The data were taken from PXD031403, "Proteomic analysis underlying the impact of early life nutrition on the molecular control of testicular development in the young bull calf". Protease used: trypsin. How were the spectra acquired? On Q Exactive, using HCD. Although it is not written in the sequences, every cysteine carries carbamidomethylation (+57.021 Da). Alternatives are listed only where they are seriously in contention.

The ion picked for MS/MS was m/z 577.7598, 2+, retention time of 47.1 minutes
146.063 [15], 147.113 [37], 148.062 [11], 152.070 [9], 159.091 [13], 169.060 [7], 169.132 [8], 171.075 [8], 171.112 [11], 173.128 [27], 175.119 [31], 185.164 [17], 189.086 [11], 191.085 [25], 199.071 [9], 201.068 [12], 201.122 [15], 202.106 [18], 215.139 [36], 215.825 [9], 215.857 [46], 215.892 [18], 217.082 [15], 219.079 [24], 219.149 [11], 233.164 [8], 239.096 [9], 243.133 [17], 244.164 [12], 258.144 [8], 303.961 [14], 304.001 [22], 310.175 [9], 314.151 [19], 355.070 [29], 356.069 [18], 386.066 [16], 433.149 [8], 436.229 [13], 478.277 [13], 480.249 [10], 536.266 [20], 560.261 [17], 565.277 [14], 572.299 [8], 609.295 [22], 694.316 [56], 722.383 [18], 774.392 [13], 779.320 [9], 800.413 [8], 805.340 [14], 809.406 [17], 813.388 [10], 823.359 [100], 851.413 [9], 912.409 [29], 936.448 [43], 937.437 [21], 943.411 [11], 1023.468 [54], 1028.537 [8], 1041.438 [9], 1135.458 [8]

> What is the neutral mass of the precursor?
M = (m/z − 1.00728) × 2 = 1153.505 Da.

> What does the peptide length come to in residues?
Peptide length = 9 residues.

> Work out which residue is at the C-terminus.
Arginine [R].

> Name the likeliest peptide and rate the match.
MSIEEENFR (prob. 0.99)

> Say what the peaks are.
y1 = 175.119, a2 = 191.085, b2-H2O = 201.068, b2 = 219.079, b3-H2O = 314.151, y3 = 436.229, y4 = 565.277, y5 = 694.316, y6-H2O = 805.340, y6 = 823.359, y7 = 936.448, y8 = 1023.468

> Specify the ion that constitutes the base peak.
Peak m/z 823.359 -> y6: the last 6 residues (EEENFR), charge 1+.

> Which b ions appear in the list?
b2.

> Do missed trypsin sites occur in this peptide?
The peptide contains none.